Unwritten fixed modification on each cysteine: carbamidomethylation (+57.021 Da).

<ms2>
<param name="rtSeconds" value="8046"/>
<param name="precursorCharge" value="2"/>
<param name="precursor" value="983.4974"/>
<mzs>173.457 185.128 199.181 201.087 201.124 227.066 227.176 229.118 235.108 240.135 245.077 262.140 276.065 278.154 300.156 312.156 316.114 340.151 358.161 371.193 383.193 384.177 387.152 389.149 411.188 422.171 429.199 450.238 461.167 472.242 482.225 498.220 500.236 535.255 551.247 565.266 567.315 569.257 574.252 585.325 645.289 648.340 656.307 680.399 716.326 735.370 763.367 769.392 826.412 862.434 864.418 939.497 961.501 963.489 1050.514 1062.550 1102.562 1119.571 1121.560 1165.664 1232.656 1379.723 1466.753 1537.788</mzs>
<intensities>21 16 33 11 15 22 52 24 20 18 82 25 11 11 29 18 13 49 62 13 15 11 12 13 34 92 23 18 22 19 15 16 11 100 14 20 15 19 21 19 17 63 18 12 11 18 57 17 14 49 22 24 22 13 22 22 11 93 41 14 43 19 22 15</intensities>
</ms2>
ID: EDLAASFLGTVVDILCDK
Confidence: 0.99
Modified residues: only the fixed ones | Elemental formula: C86H140N20O30S | Protein: tRNA N6-adenosine threonylcarbamoyltransferase (tsaD, Q8RFX8) | Position in protein: 232-249 | Precursor neutral mass: 1964.980 Da | Residues whose order the peaks leave open: E1-D2, D17-K18
Fragment annotation:
y4 535.255
y10 1119.571
y3 422.171
b2 245.077
y5 648.340
b3 358.161
y6 763.367
y7 862.434
b3-H2O 340.151
y11 1232.656
b4-H2O 411.188
internal-DLA 300.156
y2 262.140
internal-DL 229.118
b4 429.199
b2-H2O 227.066
y9 1062.550
y8 961.501
y13 1466.753
internal-SF 235.108
a5 472.242
b6-H2O 569.257
y12 1379.723
internal-LA 185.128
b5-H2O 482.225
y14 1537.788
internal-TV 201.124
internal-LCD 389.149
internal-DLAA 371.193
b7-H2O 716.326
b5 500.236
internal-CD 276.065
Looks chimeric with: ILIPM[+15.9949]INEAIGIYAEGIASVEGIDTAMK (3+, m/z 983.51): b2 227.176, y2 278.154, y4 450.238, y5 565.266, y7 735.370, y8 864.418, y10 1050.514

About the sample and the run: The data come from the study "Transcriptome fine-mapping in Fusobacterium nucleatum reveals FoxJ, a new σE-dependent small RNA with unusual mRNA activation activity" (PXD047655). The specimen is from Fusobacterium nucleatum subsp. nucleatum ATCC 23726. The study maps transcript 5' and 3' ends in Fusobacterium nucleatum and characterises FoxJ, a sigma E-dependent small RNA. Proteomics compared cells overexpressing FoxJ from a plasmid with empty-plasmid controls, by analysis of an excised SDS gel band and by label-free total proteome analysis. Proteolysis: trypsin. Peptides were fragmented with HCD and the spectra were recorded on Orbitrap Fusion.